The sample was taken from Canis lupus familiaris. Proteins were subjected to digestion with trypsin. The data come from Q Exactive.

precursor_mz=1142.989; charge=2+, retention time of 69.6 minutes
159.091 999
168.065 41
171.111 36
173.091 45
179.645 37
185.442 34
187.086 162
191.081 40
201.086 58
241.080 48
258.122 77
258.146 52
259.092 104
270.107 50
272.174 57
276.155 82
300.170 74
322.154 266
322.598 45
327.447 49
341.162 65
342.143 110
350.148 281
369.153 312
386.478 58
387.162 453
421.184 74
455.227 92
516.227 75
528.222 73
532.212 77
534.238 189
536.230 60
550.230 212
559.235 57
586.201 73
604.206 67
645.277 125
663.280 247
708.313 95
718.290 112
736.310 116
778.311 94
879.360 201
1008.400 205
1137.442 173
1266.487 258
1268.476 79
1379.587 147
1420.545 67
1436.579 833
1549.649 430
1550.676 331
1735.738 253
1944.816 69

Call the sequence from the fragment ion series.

In neutral form, the 2+ precursor at m/z 1142.989 has a mass of 2283.963 Da.

y ladder from the C-terminus, baseline water + proton = 19.018:
y2 276.155: +257.137 = possibly E + K, or R + T
y4 534.238: +258.083 = tentatively E + E
y5 663.280: +129.042 = E
y6 778.311: +115.031 = D
y7 879.360: +101.049 = T
y8 1008.400: +129.040 = E
y9 1137.442: +129.042 = E
y10 1266.487: +129.045 = E
y11 1379.587: +113.100 = L/I
Intact peptide (MH+) less the final y ion: 905.38 = residues left unassigned

Start at 1.007 (a proton) and follow the b series from the N-terminus:
b2 201.086: +200.079 = possibly A + E, or C + P
b3 387.162: +186.076 = W
b4 550.230: +163.068 = Y
b5 736.310: +186.080 = W

Given the precursor mass, the b ion at 736.310 and the y ion at 1379.587 break bonds that are 170.08 apart: residues left unassigned

These singly charged ions give only part of the sequence: <gap 200.079>WYW<gap 170.08>LEEETDE<gap 258.083><gap 257.137>. Any L could be I.

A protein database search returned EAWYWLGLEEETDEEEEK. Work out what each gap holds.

Gap 200.079 -> EA (200.080)
Gap 170.08 -> LG (170.106)
Gap 258.083 -> EE (258.085)
Gap 257.137 -> EK (257.138)
Calculated mass 2283.970 Da; observed 2283.963 Da.

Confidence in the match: 0.99
Peaks accounted for:
| m/z | ion |
|---|---|
| 159.091 | immonium W |
| 171.111 | int(LG) |
| 173.091 | a2 |
| 201.086 | b2 |
| 241.080 | int(EE-H2O) |
| 258.122 | int(AW) |
| 258.146 | y2-H2O |
| 259.092 | int(EE) |
| 272.174 | int(WL-CO) |
| 276.155 | y2 |
| 300.170 | int(WL) |
| 322.154 | int(WY-CO) |
| 350.148 | int(WY) |
| 369.153 | b3-H2O |
| 387.162 | b3 |
| 421.184 | int(AWY) |
| 516.227 | y4-H2O |
| 532.212 | b4-H2O |
| 534.238 | y4 |
| 536.230 | int(WYW) |
| 550.230 | b4 |
| 645.277 | y5-H2O |
| 663.280 | y5 |
| 708.313 | a5 |
| 718.290 | b5-H2O |
| 736.310 | b5 |
| 778.311 | y6 |
| 879.360 | y7 |
| 1008.400 | y8 |
| 1137.442 | y9 |
| 1266.487 | y10 |
| 1379.587 | y11 |
| 1436.579 | y12 |
| 1549.649 | y13 |
| 1735.738 | y14 |